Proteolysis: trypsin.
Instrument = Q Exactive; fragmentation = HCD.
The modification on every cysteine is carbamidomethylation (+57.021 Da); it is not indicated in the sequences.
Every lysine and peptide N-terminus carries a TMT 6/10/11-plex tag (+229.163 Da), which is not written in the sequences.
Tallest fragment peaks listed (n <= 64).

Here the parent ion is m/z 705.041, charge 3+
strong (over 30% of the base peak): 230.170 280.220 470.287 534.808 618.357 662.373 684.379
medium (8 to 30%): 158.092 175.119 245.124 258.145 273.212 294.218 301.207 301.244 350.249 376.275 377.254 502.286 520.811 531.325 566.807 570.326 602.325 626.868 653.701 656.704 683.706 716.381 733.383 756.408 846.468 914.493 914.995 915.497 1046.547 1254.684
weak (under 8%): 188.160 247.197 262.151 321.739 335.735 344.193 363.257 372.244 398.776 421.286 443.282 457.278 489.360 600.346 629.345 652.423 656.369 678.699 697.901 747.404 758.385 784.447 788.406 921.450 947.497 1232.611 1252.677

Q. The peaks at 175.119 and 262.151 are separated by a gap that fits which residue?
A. A difference of 87.032 is observed; it matches serine (S), residue mass 87.032.

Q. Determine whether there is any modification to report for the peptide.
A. Yes, the following: oxidation on M2 and oxidation on M3.

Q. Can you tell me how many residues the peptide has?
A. Length: 15 residues.

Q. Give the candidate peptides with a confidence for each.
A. KM(+15.99)M(+15.99)ADEALDSGLVSR
Certainty: 99%

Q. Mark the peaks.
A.
| m/z | ion |
|---|---|
| 158.092 | y1-NH3 |
| 175.119 | y1 |
| 230.170 | cleaved tag |
| 245.124 | y2-NH3 |
| 258.145 | int. SGL |
| 262.151 | y2 |
| 294.218 | b1++ |
| 344.193 | y3-NH3 |
| 457.278 | y4-NH3 |
| 531.325 | y5 |
| 600.346 | y6-H2O |
| 618.357 | y6 |
| 683.706 | prec-CH4SO+++ |
| 733.383 | y7 |
| 846.468 | y8 |
| 1046.547 | y10 |
| 1232.611 | y12 |
Further peaks fit a co-eluting peptide: AAQEEYIK [z=2] - b2 372.244, y1 376.275, y2 489.360, b4 629.345, y3 652.423, b5 758.385, b6 921.450